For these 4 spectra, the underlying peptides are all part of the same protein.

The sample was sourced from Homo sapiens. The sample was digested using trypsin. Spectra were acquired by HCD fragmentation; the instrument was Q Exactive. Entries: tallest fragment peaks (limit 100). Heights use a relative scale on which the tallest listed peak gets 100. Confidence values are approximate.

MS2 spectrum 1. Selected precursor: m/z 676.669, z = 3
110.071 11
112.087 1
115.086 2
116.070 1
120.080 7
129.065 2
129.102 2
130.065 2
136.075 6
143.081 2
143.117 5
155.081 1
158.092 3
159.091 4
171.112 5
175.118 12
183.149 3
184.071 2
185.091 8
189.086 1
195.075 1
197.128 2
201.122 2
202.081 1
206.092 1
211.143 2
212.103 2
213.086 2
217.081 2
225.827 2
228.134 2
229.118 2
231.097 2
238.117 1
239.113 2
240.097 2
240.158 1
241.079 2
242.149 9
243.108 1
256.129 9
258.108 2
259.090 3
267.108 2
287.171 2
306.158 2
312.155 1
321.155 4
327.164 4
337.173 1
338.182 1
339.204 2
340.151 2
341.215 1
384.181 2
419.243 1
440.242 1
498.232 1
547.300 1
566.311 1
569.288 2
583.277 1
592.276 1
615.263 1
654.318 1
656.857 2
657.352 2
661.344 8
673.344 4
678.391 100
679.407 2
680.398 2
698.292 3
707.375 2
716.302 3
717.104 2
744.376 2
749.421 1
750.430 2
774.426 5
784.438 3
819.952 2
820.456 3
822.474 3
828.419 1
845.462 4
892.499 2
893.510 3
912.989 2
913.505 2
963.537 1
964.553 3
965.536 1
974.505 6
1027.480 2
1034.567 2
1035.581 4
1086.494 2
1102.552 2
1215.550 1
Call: EEVEQTPLQEALNQLMR (confident)
Interpreted peaks:
* 112.087 = imm. R-NH3
* 158.092 = y1-NH3
* 175.118 = y1
* 231.097 = a2
* 241.079 = b2-H2O
* 259.090 = b2
* 306.158 = y2
* 340.151 = b3-H2O
* 419.243 = y3
* 547.300 = y4
* 615.263 = b5
* 656.857 = y11²⁺
* 661.344 = y5
* 698.292 = b6-H2O
* 707.375 = y12²⁺
* 716.302 = b6
* 774.426 = y6
* 845.462 = y7
* 974.505 = y8
* 1102.552 = y9

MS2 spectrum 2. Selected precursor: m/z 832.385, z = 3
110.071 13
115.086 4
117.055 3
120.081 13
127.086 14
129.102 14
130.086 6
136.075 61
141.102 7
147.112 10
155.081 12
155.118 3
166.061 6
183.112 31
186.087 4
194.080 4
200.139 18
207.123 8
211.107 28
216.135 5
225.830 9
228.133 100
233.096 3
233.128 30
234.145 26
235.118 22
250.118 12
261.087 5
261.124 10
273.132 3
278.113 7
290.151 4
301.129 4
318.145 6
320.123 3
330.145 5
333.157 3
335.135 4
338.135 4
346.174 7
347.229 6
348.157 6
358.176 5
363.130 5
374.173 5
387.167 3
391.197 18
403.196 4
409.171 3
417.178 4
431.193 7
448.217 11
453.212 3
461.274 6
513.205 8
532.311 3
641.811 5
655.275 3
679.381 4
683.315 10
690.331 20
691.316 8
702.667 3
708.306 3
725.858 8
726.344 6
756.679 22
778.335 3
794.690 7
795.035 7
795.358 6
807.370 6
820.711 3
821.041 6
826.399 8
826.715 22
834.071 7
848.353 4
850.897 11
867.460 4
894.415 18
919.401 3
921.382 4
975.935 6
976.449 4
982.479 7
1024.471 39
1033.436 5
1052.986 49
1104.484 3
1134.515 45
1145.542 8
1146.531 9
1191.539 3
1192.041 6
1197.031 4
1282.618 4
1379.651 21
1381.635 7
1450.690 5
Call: LNYGPYSSYAPHYDSTFANISK (confident)
Interpreted peaks:
* 110.071 = imm. H
* 120.081 = imm. F
* 127.086 = int(GP-CO)
* 129.102 = y1-H2O
* 130.086 = y1-NH3
* 136.075 = imm. Y
* 147.112 = y1
* 155.081 = int(GP)
* 186.087 = int(AN)
* 200.139 = a2
* 207.123 = int(PH-CO)
* 211.107 = b2-NH3
* 216.135 = y2-H2O
* 228.133 = b2
* 233.128 = int(PY-CO)
* 234.145 = y2
* 235.118 = int(PH)
* 250.118 = int(NY-CO)
* 261.124 = int(PY)
* 273.132 = int(HY-CO)
* 278.113 = int(NY)
* 301.129 = int(HY)
* 318.145 = int(YGP)
* 320.123 = int(YSS-H2O)
* 330.145 = int(PYS-H2O)
* 333.157 = int(FAN)
* 335.135 = int(NYG)
* 338.135 = int(YSS)
* 347.229 = y3
* 348.157 = int(PYS)
* 374.173 = b3-NH3
* 391.197 = b3
* 409.171 = int(SSYA)
* 431.193 = b4-NH3
* 448.217 = b4
* 461.274 = y4
* 513.205 = int(PHYD)
* 532.311 = y5
* 641.811 = y11²⁺
* 679.381 = y6
* 690.331 = y12²⁺
* 691.316 = b6-NH3
* 725.858 = y13²⁺
* 756.679 = y20³⁺
* 778.335 = b7-NH3
* 794.690 = y21³⁺
* 795.358 = b7
* 807.370 = y14²⁺
* 826.399 = precursor-H2O³⁺
* 826.715 = precursor-NH3³⁺
* 850.897 = y15²⁺
* 867.460 = y8
* 894.415 = y16²⁺
* 975.935 = y17²⁺
* 982.479 = y9
* 1024.471 = y18²⁺
* 1052.986 = y19²⁺
* 1134.515 = y20²⁺
* 1145.542 = y10
* 1191.539 = y21²⁺
* 1192.041 = y21²⁺ M+1
* 1282.618 = y11
* 1379.651 = y12
* 1450.690 = y13

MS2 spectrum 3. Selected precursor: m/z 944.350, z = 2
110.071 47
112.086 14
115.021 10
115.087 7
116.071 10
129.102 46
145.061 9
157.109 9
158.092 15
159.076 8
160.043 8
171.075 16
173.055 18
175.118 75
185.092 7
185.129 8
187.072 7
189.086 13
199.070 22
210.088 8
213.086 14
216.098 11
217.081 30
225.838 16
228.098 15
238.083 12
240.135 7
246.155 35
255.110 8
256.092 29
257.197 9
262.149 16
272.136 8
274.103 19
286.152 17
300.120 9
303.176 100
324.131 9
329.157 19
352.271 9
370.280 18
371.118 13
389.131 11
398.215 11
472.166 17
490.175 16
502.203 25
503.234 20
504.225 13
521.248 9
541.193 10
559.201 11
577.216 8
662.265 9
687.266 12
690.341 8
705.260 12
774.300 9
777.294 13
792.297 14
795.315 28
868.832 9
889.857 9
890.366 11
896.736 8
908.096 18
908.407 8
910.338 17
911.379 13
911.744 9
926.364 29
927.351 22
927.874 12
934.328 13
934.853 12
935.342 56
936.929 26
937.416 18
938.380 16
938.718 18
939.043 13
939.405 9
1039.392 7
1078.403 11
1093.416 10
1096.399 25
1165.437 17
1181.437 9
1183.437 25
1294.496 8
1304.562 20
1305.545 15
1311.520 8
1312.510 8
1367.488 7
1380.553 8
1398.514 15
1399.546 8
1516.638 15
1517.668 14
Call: DGTDTSQSGEDGGC[+57.0215]W[+31.9898]QR (probable)
Interpreted peaks:
* 112.086 = imm. R-NH3
* 145.061 = a2
* 157.109 = y1-H2O
* 158.092 = y1-NH3
* 159.076 = int(GT)
* 171.075 = int(TS-H2O)
* 173.055 = b2
* 175.118 = y1
* 187.072 = int(GE)
* 189.086 = int(TS)
* 199.070 = int(TD-H2O)
* 216.098 = int(SQ)
* 217.081 = int(TD)
* 256.092 = b3-H2O
* 274.103 = b3
* 286.152 = y2-NH3
* 303.176 = y2
* 371.118 = b4-H2O
* 389.131 = b4
* 472.166 = b5-H2O
* 490.175 = b5
* 503.234 = y3-H2O
* 504.225 = y3-NH3
* 521.248 = y3
* 559.201 = b6-H2O
* 577.216 = b6
* 687.266 = b7-H2O
* 705.260 = b7
* 774.300 = b8-H2O
* 792.297 = b8
* 795.315 = y6
* 910.338 = y7
* 935.342 = precursor-H2O²⁺
* 1039.392 = y8
* 1078.403 = y9-H2O
* 1096.399 = y9
* 1165.437 = y10-H2O
* 1183.437 = y10
* 1294.496 = y11-NH3
* 1311.520 = y11
* 1367.488 = b14
* 1398.514 = y12

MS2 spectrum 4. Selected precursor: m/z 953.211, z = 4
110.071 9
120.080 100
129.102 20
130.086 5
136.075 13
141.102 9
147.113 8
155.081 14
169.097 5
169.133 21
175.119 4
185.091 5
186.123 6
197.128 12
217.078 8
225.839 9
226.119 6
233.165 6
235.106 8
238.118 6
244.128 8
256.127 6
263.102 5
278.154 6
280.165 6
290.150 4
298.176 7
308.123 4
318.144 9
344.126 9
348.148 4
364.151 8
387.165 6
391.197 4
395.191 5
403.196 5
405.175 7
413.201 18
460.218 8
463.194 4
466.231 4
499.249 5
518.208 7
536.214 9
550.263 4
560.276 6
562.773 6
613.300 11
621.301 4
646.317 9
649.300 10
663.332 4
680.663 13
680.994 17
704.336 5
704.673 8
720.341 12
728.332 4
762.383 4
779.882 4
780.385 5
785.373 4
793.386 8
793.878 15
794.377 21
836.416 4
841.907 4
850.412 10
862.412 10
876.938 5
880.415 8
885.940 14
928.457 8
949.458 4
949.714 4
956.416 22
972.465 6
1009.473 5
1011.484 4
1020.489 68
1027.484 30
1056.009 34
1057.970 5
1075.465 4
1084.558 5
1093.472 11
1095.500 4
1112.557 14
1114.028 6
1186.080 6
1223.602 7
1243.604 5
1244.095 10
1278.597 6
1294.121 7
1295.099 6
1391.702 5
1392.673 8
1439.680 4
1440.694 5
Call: KDPSAFFSFPVTDFIAPGYSMIIK[+57.0215]HPMDFSTMK (probable)
Interpreted peaks:
* 110.071 = imm. H
* 120.080 = imm. F
* 129.102 = y1-H2O
* 130.086 = y1-NH3
* 136.075 = imm. Y
* 141.102 = int(AP-CO)
* 147.113 = y1
* 155.081 = int(PG)
* 169.097 = int(AP)
* 169.133 = int(PV-CO)
* 185.091 = int(PS)
* 197.128 = int(PV)
* 226.119 = b2-H2O
* 235.106 = int(FS)
* 238.118 = int(PSA-H2O)
* 244.128 = b2
* 256.127 = int(PSA)
* 263.102 = int(DF)
* 278.154 = y2
* 280.165 = int(PVT-H2O)
* 298.176 = int(PVT)
* 308.123 = int(GYS)
* 318.144 = int(PGY)
* 344.126 = int(PMD)
* 364.151 = int(TDF)
* 403.196 = int(PSAF)
* 405.175 = int(PGYS)
* 413.201 = int(PVTD)
* 466.231 = y4
* 499.249 = b5
* 536.214 = int(PGYSM)
* 550.263 = int(PSAFF)
* 562.773 = b10²⁺
* 613.300 = y5
* 646.317 = b6
* 649.300 = int(PGYSMI)
* 680.663 = y17³⁺
* 680.994 = y17³⁺ M+1
* 704.336 = y18³⁺
* 704.673 = y18³⁺ M+1
* 720.341 = b13²⁺
* 728.332 = y6
* 785.373 = b14-NH3²⁺
* 793.386 = b7
* 793.878 = b14²⁺
* 794.377 = b14²⁺ M+1
* 841.907 = b15-NH3²⁺
* 850.412 = b15²⁺
* 862.412 = b8-H2O
* 876.938 = b16-H2O²⁺
* 880.415 = b8
* 885.940 = b16²⁺
* 928.457 = y24³⁺
* 956.416 = y8
* 1009.473 = b9-H2O
* 1011.484 = y17-H2O²⁺
* 1020.489 = y17²⁺
* 1027.484 = b9
* 1056.009 = y18²⁺
* 1075.465 = y9-H2O
* 1093.472 = y9
* 1112.557 = y19²⁺
* 1186.080 = y20²⁺
* 1223.602 = b11
* 1243.604 = y21²⁺
* 1244.095 = y21²⁺ M+1
* 1278.597 = y10
* 1294.121 = y22²⁺
* 1439.680 = b13
* 1440.694 = b13 M+1

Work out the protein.
Bromodomain-containing protein 7 (BRD7, Q9NPI1).

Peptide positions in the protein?
EEVEQTPLQEALNQLMR (129-145), KDPSAFFSFPVTDFIAPGYSMIIKHPMDFSTMK (150-182), DGTDTSQSGEDGGCWQR (258-274), LNYGPYSSYAPHYDSTFANISK (402-423).

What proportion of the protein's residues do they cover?
Covered: 89 of 651 residues = 14%.